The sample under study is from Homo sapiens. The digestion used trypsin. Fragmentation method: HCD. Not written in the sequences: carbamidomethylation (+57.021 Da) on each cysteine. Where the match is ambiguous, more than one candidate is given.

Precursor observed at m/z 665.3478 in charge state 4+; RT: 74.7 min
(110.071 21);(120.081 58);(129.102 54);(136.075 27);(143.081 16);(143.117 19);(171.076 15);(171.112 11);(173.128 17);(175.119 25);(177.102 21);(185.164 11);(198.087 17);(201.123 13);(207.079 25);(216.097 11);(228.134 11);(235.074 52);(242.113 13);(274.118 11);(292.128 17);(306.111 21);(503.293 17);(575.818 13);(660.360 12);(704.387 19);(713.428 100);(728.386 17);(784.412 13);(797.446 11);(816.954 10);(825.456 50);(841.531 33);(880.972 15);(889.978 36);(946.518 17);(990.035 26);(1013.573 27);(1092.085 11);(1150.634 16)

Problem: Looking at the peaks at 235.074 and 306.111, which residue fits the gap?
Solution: The distance between the peaks is 71.037, which fits the residue mass of alanine (A), 71.037.

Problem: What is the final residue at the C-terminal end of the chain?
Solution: R = arginine.

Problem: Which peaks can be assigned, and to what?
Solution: 175.119 y1 | 503.293 y4 | 713.428 y6 | 841.531 y7 | 1013.573 y9 | 1150.634 y10 | 575.818 y10(2+) | 704.387 y13(2+) | 825.456 y16(2+) | 889.978 y17(2+) | 946.518 y18(2+) | 990.035 y19(2+) | 660.360 y19(3+) | 1092.085 y21(2+) | 728.386 y21(3+) | 235.074 b2 | 306.111 b3 | 880.972 y17-H2O(2+) | 171.076 b2-CH4SO | 242.113 b3-CH4SO | 207.079 a2 | 143.117 int GL-CO | 171.112 int GL | 173.128 int SL-CO | 198.087 int SAG-H2O | 201.123 int SL | 216.097 int SAG | 228.134 int IN | 274.118 int GFS-H2O | 292.128 int GFS | 110.071 Imm-H | 120.081 Imm-F

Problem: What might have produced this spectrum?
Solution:
* M(ox)SAGLGFSLEGGKGSLHGDKPLTINR | 0.99

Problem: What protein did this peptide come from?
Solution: Pro-interleukin-16 (IL16, Q14005), residues 1240 to 1265.